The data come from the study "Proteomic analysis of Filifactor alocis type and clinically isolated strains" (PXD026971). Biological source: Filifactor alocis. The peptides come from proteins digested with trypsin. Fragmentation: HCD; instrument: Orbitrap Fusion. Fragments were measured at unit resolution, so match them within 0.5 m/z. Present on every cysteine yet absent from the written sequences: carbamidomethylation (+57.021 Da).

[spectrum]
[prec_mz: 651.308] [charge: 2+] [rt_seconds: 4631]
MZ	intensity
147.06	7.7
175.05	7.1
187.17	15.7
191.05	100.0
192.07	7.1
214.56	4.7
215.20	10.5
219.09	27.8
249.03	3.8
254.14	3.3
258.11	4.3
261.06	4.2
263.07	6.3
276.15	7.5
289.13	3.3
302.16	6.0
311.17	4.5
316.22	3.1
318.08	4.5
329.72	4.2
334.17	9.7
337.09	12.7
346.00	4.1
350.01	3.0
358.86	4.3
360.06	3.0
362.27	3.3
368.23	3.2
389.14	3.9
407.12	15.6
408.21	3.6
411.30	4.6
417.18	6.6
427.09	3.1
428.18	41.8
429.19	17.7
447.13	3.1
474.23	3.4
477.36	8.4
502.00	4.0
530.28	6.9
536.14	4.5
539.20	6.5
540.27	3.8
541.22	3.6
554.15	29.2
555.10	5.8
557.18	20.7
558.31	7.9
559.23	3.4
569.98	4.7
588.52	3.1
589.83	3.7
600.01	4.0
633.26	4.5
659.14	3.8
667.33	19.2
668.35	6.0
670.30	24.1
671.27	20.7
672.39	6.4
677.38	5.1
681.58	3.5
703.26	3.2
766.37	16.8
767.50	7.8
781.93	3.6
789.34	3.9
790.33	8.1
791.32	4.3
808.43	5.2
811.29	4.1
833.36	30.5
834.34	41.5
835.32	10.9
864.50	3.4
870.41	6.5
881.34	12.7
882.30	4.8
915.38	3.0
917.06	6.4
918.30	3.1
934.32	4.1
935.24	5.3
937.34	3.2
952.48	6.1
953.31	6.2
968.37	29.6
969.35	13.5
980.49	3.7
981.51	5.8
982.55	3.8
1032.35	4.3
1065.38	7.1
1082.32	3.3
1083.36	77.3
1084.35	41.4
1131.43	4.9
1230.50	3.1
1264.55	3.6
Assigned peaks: 191.05 a2; 1083.36 y9; 1084.35 y9 M+1; 968.37 y8; 554.15 y4; 219.09 b2; 667.33 y5; 766.37 y6; 407.12 y3; 969.35 y8 M+1; 881.34 y7; 334.17 b3; 767.50 y6 M+1; 147.06 y1; 276.15 y2; 1065.38 y9-H2O; 668.35 y5 M+1; 555.10 y4 M+1; 882.30 y7 M+1; 258.11 y2-H2O; 389.14 y3-H2O; 408.21 y3 M+1; 1230.50 y10
Best match: AFDSDVIFMEK (99%)
Mods: none
Molecular formula: C59H88N12O19S
Cleavages seen: 10 of 10
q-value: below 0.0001
Source protein: Pyruvate carboxylase (pyc, D6GSB6)
Position in protein: 196-206
Measured neutral mass: 1300.601 Da
Order not fixed by the main ion series: none